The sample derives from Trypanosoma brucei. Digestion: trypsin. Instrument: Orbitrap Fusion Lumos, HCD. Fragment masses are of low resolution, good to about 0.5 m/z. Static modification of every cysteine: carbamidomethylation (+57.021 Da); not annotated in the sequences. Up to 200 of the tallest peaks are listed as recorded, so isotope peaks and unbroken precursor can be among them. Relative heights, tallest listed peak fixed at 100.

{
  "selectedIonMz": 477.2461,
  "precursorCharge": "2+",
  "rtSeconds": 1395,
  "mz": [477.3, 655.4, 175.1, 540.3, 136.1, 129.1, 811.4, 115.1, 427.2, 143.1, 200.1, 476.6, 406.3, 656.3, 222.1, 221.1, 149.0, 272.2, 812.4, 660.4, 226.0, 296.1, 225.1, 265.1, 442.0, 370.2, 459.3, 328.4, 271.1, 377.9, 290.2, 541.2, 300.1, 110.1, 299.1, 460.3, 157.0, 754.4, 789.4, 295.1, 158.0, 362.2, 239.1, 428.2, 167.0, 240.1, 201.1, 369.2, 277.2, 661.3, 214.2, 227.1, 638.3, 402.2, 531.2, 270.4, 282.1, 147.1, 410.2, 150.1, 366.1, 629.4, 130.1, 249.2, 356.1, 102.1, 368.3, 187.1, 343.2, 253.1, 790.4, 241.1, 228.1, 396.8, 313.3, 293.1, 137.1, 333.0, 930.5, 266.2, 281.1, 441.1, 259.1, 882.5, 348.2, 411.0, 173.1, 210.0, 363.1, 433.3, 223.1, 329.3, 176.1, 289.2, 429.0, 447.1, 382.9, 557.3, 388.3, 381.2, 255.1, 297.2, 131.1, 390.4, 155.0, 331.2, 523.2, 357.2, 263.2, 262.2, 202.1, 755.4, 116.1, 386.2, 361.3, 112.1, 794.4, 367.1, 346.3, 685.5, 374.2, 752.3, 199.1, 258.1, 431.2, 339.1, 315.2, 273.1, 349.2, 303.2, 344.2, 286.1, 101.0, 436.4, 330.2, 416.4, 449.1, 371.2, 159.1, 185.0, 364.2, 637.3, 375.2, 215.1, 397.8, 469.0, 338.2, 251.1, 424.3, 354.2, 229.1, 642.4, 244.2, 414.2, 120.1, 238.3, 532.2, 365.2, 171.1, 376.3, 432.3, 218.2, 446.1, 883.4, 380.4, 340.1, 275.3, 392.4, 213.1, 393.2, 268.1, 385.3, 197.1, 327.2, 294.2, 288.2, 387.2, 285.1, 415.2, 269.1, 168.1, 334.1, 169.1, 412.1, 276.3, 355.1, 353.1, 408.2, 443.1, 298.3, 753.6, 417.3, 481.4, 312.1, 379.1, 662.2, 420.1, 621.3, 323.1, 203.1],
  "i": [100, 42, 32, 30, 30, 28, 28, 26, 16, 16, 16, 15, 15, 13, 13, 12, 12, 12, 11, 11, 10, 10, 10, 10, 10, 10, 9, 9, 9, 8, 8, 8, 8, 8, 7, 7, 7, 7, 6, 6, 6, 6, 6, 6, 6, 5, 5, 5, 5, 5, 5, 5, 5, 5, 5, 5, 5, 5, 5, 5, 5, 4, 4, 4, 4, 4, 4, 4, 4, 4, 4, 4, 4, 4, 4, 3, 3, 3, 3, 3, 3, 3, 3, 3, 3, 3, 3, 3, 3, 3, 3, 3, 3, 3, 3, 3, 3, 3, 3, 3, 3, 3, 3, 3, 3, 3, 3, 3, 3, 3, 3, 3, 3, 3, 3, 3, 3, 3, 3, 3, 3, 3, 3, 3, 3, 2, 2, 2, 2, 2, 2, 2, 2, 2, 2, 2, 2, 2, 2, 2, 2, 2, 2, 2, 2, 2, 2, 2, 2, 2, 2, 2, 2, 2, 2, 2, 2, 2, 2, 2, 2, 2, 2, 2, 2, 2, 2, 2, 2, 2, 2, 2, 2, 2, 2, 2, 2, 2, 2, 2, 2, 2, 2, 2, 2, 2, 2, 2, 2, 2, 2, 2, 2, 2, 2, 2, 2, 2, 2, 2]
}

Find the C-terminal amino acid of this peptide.
It is arginine (R).

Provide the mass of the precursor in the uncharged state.
952.478 Da, from (m/z − 1.00728) × 2.

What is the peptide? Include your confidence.
1) AAGVDLHDR, 99%

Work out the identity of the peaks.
{"110.1": "immonium H", "115.1": "a2", "143.1": "b2", "175.1": "y1", "200.1": "b3", "272.2": "y2-18", "281.1": "b4-18", "290.2": "y2", "299.1": "b4", "328.4": "y5^2", "377.9": "y6^2", "406.3": "y7^2", "410.2": "y3-17", "414.2": "b5", "427.2": "y3", "428.2": "y3 M+1", "442.0": "y8^2", "540.3": "y4", "541.2": "y4 M+1", "637.3": "y5-18", "638.3": "y5-17", "655.4": "y5", "656.3": "y5 M+1", "754.4": "y6", "755.4": "y6 M+1", "811.4": "y7", "812.4": "y7 M+1", "882.5": "y8", "883.4": "y8 M+1"}

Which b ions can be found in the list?
b2, b3, b4 and b5.